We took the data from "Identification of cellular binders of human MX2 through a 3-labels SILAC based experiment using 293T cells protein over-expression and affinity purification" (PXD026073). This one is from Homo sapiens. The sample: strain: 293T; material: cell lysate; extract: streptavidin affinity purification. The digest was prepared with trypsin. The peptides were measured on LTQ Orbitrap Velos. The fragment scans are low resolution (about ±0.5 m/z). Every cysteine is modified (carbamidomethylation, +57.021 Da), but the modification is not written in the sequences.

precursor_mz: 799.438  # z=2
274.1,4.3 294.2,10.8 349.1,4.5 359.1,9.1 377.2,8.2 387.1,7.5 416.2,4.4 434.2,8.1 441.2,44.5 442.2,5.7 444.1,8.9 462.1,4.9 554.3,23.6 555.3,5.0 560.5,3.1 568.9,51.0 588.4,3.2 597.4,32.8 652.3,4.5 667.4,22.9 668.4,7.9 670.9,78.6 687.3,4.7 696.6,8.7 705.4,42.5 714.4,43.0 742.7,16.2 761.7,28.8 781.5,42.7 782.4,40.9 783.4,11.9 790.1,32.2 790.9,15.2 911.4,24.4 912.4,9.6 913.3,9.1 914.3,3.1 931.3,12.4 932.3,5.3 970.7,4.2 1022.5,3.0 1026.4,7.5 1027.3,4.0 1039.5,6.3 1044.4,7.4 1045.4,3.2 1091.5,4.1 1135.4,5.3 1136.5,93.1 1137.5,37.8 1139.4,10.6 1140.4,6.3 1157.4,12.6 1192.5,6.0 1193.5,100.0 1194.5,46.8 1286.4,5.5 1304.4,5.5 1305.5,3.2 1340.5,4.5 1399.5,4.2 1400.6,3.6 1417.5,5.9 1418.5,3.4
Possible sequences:
- IGSFGPQEDLLFLR[+6.0201]: 99%
PTMs: a heavy SILAC label on R14; Elemental formula: C68[13C]6H114N18O21; Theoretical neutral mass: 1596.8607 Da; Cleavages seen: 12 of 13; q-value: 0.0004; Protein match: Acetyl-CoA carboxylase 1 (ACACA, Q13085); Location: 1688-1701; Taxon: Homo sapiens; Order not shown by the fragments: E8-D9
Annotated peaks: y2 at 294.2; y3 at 441.2; y4 at 554.3; y5 at 667.4; y7 at 911.4; y8 at 1039.5; y9 at 1136.5; y9++ at 568.9; y10 at 1193.5; y10++ at 597.4; y11 at 1340.5; y11++ at 670.9; y12++ at 714.4; y13++ at 742.7; b5 at 462.1; b7 at 687.3; b9 at 931.3; b10 at 1044.4; b11 at 1157.4; b12 at 1304.4; b13 at 1417.5; y8-NH3 at 1022.5; y12-H2O++ at 705.4; b4-H2O at 387.1; b5-H2O at 444.1; b10-H2O at 1026.4; b11-H2O at 1139.4; a4 at 377.2; a5 at 434.2; prec-H2O++ at 790.1; y3 isotope at 442.2; y4 isotope at 555.3; y5 isotope at 668.4; y7 isotope at 912.4; b9 isotope at 932.3; b10 isotope at 1045.4; y9 isotope at 1137.5; y10 isotope at 1194.5; b12 isotope at 1305.5; b13 isotope at 1418.5